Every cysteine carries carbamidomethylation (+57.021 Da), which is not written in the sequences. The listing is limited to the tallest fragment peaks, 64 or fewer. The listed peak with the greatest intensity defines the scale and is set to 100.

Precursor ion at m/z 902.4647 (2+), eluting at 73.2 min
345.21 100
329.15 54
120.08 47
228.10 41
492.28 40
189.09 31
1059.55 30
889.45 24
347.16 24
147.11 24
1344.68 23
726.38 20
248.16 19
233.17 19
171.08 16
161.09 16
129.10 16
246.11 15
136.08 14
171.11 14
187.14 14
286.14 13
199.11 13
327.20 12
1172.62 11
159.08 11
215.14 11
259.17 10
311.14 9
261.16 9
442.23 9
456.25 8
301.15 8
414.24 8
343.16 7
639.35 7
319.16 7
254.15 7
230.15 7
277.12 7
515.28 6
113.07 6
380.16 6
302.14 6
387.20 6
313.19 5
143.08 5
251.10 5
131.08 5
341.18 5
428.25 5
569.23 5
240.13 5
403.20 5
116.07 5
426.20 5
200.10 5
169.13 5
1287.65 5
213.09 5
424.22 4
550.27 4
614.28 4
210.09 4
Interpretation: TSGTIGDIGIYSFFPTK
Confidence: 0.99
Calculated mass: 1802.9091 Da
Mass error: +3.2 ppm
Share of listed intensity explained: 77%
Bond coverage: 12 of 16
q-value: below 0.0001
Annotation:
y1: 147.11
y2: 248.16
y3: 345.21
y4: 492.28
y5: 639.35
y6: 726.38
y7: 889.45
y9: 1059.55
y12: 1344.68
b2: 189.09
b3: 246.11
b4: 347.16
y1-H2O: 129.10
y2-H2O: 230.15
y3-H2O: 327.20
b2-H2O: 171.08
b3-H2O: 228.10
b4-H2O: 329.15
b5-H2O: 442.23
b7-H2O: 614.28
a2: 161.09
a4: 319.16
internal GT-CO: 131.08
internal GT: 159.08
internal IG: 171.11
internal TI-CO: 187.14
internal PT: 199.11
internal TI: 215.14
internal YS: 251.10
internal IGD: 286.14
internal GDIG: 343.16
F immonium: 120.08
Y immonium: 136.08

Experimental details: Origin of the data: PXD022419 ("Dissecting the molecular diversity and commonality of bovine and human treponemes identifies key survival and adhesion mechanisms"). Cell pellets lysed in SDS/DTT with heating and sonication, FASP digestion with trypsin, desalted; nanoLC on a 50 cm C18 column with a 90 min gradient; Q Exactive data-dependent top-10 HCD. Proteins were digested with trypsin. Data were collected on Q Exactive.